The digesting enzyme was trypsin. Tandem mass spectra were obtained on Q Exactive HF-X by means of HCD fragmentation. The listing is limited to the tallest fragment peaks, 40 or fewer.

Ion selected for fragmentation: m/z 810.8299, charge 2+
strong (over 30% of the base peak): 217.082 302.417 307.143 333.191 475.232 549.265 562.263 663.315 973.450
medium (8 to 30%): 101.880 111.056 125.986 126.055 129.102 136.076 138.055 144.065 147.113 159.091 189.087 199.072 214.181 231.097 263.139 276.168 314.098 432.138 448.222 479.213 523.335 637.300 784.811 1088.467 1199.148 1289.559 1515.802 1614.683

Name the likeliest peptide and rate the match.
DTDSNDYFTSPAC[+57.0215]K, 0.99

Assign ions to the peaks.
475.232 = y(4); 562.263 = y(5); 973.450 = y(8); 663.315 = y(6); 307.143 = y(2); 217.082 = b(2); 189.087 = a(2); 199.072 = b(2)-H2O; 1088.467 = y(9); 314.098 = b(3)-H2O; 129.102 = y(1)-H2O; 1289.559 = y(11); 432.138 = DSND internal; 136.076 = immonium Y; 147.113 = y(1)

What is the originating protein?
Complement component C6 (C6, P13671), residues 804 to 817.

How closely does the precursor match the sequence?
The mass error is +2.6 ppm, as the calculated m/z is 810.8278.